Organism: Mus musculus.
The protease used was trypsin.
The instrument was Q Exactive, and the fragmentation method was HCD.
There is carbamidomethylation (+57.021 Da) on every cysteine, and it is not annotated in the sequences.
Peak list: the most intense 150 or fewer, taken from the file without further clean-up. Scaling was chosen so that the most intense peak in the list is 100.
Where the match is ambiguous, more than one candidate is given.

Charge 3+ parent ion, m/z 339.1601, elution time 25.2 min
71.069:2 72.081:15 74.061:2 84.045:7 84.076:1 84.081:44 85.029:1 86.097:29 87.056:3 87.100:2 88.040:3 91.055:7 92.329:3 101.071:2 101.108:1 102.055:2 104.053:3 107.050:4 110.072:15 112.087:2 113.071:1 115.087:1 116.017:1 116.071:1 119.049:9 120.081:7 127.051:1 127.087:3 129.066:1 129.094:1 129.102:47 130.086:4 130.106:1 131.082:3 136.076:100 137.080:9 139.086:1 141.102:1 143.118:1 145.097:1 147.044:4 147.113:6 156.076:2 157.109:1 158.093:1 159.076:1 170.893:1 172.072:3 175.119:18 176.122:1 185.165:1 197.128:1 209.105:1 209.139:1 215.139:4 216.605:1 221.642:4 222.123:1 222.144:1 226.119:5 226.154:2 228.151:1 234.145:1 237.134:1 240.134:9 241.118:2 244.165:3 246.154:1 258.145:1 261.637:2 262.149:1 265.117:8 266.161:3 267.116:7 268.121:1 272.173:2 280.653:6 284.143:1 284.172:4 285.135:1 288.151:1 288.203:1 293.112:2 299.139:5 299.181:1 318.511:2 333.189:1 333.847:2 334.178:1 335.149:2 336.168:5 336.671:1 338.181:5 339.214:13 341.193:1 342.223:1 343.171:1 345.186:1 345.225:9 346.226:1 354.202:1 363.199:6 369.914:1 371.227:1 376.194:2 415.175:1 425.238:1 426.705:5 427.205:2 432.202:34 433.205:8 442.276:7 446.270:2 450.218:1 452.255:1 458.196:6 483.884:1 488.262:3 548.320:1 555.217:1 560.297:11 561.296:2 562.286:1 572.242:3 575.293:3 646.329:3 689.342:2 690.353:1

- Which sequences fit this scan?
  YYEKPCR (very strong)

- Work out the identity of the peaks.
  136.08 (immonium Y), 84.08 (immonium K-NH3), 432.20 (y3), 175.12 (y1), 560.30 (y4), 137.08 (immonium Y 13C), 433.21 (y3 13C), 84.05 (immonium E-H2O), 280.65 (y4++), 336.17 (y5-H2O++), 299.14 (a2), 426.71 (y6++), 427.21 (y6++ 13C), 689.34 (y5), 112.09 (immonium R-NH3), 102.06 (immonium E), 561.30 (y4 13C), 335.15 (y2), 336.67 (y5-H2O++ 13C), 216.61 (y3++), 101.11 (immonium K), 415.18 (y3-NH3), 158.09 (y1-NH3), 157.11 (y1-H2O), 176.12 (y1 13C)